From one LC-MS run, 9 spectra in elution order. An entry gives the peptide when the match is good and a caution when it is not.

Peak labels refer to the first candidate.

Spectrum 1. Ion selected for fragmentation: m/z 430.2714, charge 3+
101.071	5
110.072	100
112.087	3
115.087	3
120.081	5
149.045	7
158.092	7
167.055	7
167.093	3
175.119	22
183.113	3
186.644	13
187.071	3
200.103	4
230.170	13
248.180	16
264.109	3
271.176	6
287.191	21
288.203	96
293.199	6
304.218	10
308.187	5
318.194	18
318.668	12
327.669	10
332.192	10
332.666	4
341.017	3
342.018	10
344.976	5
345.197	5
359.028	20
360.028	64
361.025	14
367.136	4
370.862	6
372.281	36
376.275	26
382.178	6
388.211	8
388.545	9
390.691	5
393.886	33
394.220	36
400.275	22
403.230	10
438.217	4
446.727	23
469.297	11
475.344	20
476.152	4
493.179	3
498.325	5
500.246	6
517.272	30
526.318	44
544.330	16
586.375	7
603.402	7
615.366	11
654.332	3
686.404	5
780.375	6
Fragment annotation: 101.071 = Q immonium, 230.170 = whole tag, 308.187 = b_4^2, 376.275 = y_1, 475.344 = y_2, 526.318 = b_3-H2O, 544.330 = b_3, 586.375 = y_3-NH3, 603.402 = y_3, 615.366 = b_4, 686.404 = b_5
Best candidate: K[TMT6plex]ADAAQVK[TMT6plex], probability 0.75 / [TMT6plex]-KADAAQVK[TMT6plex], probability 0.05 / anything else, probability 0.20
Localization is not certain.
Precursor neutral mass: 1287.792 Da

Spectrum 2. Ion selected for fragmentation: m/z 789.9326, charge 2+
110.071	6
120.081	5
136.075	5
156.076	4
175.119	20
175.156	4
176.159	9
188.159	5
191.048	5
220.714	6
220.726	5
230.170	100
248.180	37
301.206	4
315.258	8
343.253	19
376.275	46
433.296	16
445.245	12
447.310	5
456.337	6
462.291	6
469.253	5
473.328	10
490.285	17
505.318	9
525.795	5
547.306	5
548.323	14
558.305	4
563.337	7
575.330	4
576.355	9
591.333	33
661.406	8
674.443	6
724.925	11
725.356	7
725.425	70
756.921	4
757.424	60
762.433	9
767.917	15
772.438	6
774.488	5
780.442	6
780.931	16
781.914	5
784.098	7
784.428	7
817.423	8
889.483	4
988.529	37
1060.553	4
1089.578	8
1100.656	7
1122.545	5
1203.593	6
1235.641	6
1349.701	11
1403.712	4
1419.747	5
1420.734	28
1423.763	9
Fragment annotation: 136.075 = Y immonium, 230.170 = whole tag, 376.275 = y_1, 462.291 = a_2, 490.285 = b_2, 505.318 = y_2, 563.337 = a_3, 576.355 = y_3, 591.333 = b_3, 762.433 = y_4, 780.931 = parent-H2O^2, 817.423 = b_5, 988.529 = y_6, 1089.578 = y_7, 1203.593 = b_8
Best candidate: [TMT6plex]-PYTPEWAEK[TMT6plex], probability 0.99
Precursor neutral mass: 1577.851 Da
Stretches of unproven order: P1-Y2, P4-E5

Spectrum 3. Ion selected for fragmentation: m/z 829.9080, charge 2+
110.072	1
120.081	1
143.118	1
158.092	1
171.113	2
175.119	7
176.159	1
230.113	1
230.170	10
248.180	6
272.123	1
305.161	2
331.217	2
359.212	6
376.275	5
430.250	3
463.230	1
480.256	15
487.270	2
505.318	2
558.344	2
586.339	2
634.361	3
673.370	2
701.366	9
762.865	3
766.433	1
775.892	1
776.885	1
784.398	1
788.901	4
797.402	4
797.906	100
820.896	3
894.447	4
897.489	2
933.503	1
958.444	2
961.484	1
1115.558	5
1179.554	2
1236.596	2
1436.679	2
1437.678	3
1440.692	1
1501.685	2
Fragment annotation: 120.081 = F immonium, 158.092 = y_1-NH3, 175.119 = y_1, 230.170 = whole tag, 272.123 = int. GVD, 305.161 = y_2-NH3, 331.217 = a_1, 359.212 = b_1, 430.250 = b_2, 463.230 = y_4-NH3, 480.256 = y_4, 487.270 = b_3, 558.344 = a_4, 586.339 = b_4, 673.370 = a_5, 701.366 = b_5, 784.398 = b_6-CH4SO, 797.906 = parent-CH4SO^2, 820.896 = parent-H2O^2, 894.447 = y_7-CH4SO, 897.489 = b_7-CH4SO, 958.444 = y_7, 961.484 = b_7, 1115.558 = b_8-CH4SO, 1179.554 = b_8, 1236.596 = y_11-CH4SO
Best candidate: [TMT6plex]-EAGVDM[Oxidation]LW[Dioxidation]GTFR, probability 0.90
Precursor neutral mass: 1657.801 Da
Stretches of unproven order: M6-L7, G9-F11

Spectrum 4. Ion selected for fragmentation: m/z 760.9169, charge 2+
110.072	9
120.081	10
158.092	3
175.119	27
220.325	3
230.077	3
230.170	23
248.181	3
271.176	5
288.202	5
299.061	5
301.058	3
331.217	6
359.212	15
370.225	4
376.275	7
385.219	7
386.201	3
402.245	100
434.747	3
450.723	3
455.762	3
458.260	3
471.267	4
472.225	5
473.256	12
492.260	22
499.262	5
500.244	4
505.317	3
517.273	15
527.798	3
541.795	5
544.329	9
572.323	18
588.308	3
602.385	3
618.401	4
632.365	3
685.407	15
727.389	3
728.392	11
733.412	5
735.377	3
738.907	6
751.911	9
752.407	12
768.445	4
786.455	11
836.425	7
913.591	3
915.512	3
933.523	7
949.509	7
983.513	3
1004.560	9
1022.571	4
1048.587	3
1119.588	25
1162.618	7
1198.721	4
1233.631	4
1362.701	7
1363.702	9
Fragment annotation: 120.081 = F immonium, 158.092 = y_1-NH3, 175.119 = y_1, 230.077 = int. N[Deamidated]N, 230.170 = whole tag, 271.176 = y_2-NH3, 288.202 = y_2, 331.217 = a_1, 359.212 = b_1, 385.219 = y_3-NH3, 402.245 = y_3, 473.256 = b_2, 499.262 = y_4-H2O, 500.244 = y_4-NH3, 517.273 = y_4, 544.329 = a_3, 572.323 = b_3, 588.308 = y_5, 685.407 = b_4, 735.377 = y_6, 751.911 = parent-H2O^2, 752.407 = parent-NH3^2, 768.445 = b_5-H2O, 786.455 = b_5, 836.425 = y_7, 915.512 = b_6-H2O, 933.523 = b_6, 949.509 = y_8, 1004.560 = b_7, 1119.588 = b_8, 1162.618 = y_10, 1233.631 = b_9
Best candidate: [TMT6plex]-ENVLTFAN[Deamidated]NIR, probability 0.99
Precursor neutral mass: 1519.819 Da
Stretches of unproven order: none

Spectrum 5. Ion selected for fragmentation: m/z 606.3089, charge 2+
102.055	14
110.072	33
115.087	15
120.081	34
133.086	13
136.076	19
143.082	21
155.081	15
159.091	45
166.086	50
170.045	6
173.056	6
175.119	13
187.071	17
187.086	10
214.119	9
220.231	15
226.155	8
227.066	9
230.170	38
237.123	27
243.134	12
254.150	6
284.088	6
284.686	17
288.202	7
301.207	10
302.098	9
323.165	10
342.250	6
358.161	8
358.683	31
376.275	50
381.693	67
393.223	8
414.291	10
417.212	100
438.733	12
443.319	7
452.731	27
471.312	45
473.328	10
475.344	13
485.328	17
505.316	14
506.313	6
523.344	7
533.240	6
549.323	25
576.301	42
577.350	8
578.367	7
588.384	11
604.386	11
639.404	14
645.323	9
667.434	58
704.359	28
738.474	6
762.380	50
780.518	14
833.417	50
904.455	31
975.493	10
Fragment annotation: 120.081 = F immonium, 159.091 = W immonium, 166.086 = y_1, 214.119 = int. AAA, 230.170 = whole tag, 237.123 = y_2, 576.301 = b_4, 762.380 = b_5, 833.417 = b_6, 904.455 = b_7, 975.493 = b_8
Best candidate: [TMT6plex]-MGSAWAAAAF, probability 0.99
Precursor neutral mass: 1210.603 Da
Stretches of unproven order: M1-A4

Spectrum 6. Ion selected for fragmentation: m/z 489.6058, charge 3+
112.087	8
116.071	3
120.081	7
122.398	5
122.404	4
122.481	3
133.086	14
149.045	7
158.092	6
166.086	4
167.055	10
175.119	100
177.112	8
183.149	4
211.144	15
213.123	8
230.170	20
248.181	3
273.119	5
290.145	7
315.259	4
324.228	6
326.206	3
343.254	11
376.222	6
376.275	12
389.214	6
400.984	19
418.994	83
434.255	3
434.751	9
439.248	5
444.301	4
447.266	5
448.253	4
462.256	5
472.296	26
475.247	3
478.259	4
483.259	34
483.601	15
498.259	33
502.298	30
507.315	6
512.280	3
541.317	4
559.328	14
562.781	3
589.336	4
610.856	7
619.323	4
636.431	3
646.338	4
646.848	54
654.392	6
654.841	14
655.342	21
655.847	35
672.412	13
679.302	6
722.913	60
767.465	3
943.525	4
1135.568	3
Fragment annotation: 112.087 = R-NH3 immonium, 158.092 = y_1-NH3, 175.119 = y_1, 230.170 = whole tag, 273.119 = y_2-NH3, 290.145 = y_2, 315.259 = a_1, 343.254 = b_1, 389.214 = y_3, 444.301 = a_2, 472.296 = b_2, 483.601 = parent-H2O^3, 498.259 = y_9^2, 502.298 = y_4, 541.317 = b_3-H2O, 559.328 = b_3, 562.781 = y_10^2, 672.412 = b_4, 679.302 = y_6-NH3
Best candidate: [TMT6plex]-LESLVGDLVDR and a sodium ion in place of a proton (+21.982 Da), position not fixed by the fragments, probability 0.90
Precursor neutral mass: 1465.796 Da

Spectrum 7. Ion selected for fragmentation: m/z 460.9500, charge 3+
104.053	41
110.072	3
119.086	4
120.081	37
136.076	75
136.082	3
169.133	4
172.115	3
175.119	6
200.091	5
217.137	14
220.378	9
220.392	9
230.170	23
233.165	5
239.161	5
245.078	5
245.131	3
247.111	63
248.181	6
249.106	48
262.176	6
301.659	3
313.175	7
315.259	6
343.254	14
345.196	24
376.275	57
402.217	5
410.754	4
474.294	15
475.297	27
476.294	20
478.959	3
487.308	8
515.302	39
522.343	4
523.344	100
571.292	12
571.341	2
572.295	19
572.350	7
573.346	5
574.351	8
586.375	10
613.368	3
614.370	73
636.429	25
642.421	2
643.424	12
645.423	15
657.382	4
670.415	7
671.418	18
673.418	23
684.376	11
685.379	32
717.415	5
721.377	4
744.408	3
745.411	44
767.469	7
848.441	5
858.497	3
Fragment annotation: 104.053 = M immonium, 120.081 = F immonium, 217.137 = int. MI-CO, 230.170 = whole tag, 245.131 = int. MI, 262.176 = y_2^2, 345.196 = b_1, 376.275 = y_1, 402.217 = b_2, 487.308 = a_3, 515.302 = b_3, 523.344 = y_2, 586.375 = a_4, 614.370 = b_4, 636.429 = y_3, 717.415 = a_5, 745.411 = b_5, 767.469 = y_4, 858.497 = b_6
Best candidate: [TMT6plex]-N[Deamidated]GLVMIFK[TMT6plex], probability 0.99
Precursor neutral mass: 1379.828 Da
Stretches of unproven order: none

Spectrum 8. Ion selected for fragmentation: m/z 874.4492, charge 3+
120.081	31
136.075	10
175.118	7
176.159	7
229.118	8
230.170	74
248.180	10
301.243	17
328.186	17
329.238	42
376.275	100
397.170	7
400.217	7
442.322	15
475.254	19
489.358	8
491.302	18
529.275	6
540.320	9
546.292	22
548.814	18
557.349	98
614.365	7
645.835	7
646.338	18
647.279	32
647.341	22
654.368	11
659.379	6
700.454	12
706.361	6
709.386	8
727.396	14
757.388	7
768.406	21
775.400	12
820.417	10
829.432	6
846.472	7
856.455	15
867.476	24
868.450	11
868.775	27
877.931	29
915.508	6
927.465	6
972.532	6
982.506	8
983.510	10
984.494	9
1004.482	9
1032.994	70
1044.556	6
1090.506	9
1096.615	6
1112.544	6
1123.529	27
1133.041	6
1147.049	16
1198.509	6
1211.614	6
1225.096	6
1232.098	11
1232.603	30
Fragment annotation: 120.081 = F immonium, 136.075 = Y immonium, 229.118 = int. ID, 230.170 = whole tag, 301.243 = a_1, 329.238 = b_1, 376.275 = y_1, 442.322 = b_2, 491.302 = y_2, 557.349 = b_3, 614.365 = b_4, 654.368 = y_3, 768.406 = y_4, 867.476 = y_5, 868.450 = parent-H2O^3, 868.775 = parent-NH3^3, 915.508 = b_7, 972.532 = b_8, 982.506 = y_6, 1004.482 = y_16^2, 1032.994 = y_17^2, 1090.506 = y_18^2, 1147.049 = y_19^2, 1232.603 = y_8
Best candidate: [TMT6plex]-VIDGPFGGFNGVVEDVNYDK[TMT6plex], carrying a sodium ion in place of a proton (+21.982 Da) at an undetermined site, probability 0.90
Precursor neutral mass: 2620.326 Da

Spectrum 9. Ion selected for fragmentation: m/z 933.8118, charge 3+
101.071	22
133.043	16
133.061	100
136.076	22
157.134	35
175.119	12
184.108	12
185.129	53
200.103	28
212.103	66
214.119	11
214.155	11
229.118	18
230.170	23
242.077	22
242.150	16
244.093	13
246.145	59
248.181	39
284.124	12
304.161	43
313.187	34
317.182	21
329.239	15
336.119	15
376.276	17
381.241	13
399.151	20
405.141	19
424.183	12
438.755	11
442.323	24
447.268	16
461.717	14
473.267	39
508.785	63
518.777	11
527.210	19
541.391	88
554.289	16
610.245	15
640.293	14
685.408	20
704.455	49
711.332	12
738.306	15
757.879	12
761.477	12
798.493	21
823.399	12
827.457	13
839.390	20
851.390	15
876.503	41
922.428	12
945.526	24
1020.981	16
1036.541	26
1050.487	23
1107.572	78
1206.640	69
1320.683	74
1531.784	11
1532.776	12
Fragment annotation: 101.071 = Q immonium, 133.043 = C(cam) immonium, 133.061 = y_1, 136.076 = Y immonium, 157.134 = int. LA-CO, 184.108 = int. NP-CO, 185.129 = int. LA, 200.103 = int. AQ, 212.103 = int. NP, 214.119 = int. VN, 214.155 = int. QL-CO, 229.118 = y_2-NH3, 230.170 = whole tag, 242.150 = int. QL, 244.093 = int. DQ, 246.145 = y_2, 284.124 = int. PDA, 313.187 = int. QLA, 317.182 = y_3, 329.239 = b_1, 336.119 = int. YGD, 399.151 = int. PDAD, 424.183 = int. PNPD, 442.323 = b_2, 527.210 = int. PDADQ, 541.391 = b_3, 610.245 = int. PNPDAD, 640.293 = int. PDADQL, 704.455 = b_4, 761.477 = b_5, 876.503 = b_6, 1036.541 = b_7, 1107.572 = b_8, 1206.640 = b_9, 1320.683 = b_10, 1531.784 = b_12, 1532.776 = b_12 M+1
Best candidate: [TMT6plex]-VLVYGDC[Carbamidomethyl]AVNPNPDADQLAQIALN, probability 0.99
Precursor neutral mass: 2798.414 Da
Stretches of unproven order: P11-N12, P13-I21

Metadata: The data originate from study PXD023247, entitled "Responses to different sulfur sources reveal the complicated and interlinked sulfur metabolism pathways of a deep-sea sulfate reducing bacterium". Sampled organism(s): Oceanidesulfovibrio marinus. Sample conditions: run type: fraction series; strain: CS1; material: cells. The digestion used trypsin. Which instrument and fragmentation? Q Exactive Plus and HCD.